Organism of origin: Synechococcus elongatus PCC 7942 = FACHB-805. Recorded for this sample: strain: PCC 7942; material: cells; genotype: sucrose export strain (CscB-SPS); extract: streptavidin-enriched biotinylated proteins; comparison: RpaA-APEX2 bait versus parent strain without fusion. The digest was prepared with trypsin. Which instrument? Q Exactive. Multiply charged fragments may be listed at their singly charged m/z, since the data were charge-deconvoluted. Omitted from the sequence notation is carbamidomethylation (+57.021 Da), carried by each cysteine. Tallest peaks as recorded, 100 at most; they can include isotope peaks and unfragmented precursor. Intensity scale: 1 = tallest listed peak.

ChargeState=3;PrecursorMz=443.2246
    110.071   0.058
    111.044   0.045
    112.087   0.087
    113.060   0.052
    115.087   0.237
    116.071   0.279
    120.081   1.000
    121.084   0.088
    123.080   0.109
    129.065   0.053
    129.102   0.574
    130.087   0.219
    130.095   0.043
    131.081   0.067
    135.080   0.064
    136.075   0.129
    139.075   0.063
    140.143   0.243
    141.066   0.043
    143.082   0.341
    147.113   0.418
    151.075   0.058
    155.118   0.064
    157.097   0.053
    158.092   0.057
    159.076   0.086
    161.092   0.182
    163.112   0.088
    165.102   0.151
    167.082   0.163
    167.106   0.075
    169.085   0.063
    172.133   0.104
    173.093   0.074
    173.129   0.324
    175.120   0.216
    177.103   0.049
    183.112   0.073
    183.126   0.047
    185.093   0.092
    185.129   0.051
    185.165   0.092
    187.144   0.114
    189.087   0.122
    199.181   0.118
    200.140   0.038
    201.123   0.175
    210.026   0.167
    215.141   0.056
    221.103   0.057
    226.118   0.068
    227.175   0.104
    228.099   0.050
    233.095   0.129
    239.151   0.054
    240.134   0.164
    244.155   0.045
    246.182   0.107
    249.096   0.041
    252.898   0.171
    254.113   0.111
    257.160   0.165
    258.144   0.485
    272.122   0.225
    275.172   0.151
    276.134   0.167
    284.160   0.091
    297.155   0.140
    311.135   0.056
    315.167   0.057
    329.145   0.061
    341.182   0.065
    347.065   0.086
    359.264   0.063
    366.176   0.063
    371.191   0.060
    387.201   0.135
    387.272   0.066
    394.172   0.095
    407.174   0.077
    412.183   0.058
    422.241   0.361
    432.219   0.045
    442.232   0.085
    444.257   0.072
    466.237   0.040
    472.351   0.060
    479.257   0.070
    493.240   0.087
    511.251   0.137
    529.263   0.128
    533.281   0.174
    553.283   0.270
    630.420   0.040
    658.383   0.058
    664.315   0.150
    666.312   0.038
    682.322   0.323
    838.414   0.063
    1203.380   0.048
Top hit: STTVTGVEMFQK [0.99]
Mods: none; Formula: C57H94N14O20S; Calculated mass: 1326.6490 Da; Mass error: +2.3 ppm; Explained intensity: 40%; Backbone bonds with an ion: 7 of 11; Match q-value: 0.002; From protein: Elongation factor Tu (tuf, P33171); Protein positions: 263-274; Taxon: Synechococcus elongatus; Residues whose order the peaks leave open: S1-T2, T3-T5, G6-V7
Annotated peaks:
- imm. F, 120.081
- imm. F M+1, 121.084
- y1-18, 129.102
- y1-17, 130.087
- y1, 147.113
- a2, 161.092
- b2, 189.087
- y2-18, 257.160
- y2-17, 258.144
- b3-18, 272.122
- y2, 275.172
- b4-18, 371.191
- int MFQ, 407.174
- y3, 422.241
- y9-17^2, 511.251
- b6-18, 529.263
- y4, 553.283
- y5-18, 664.315
- y5, 682.322
- y7, 838.414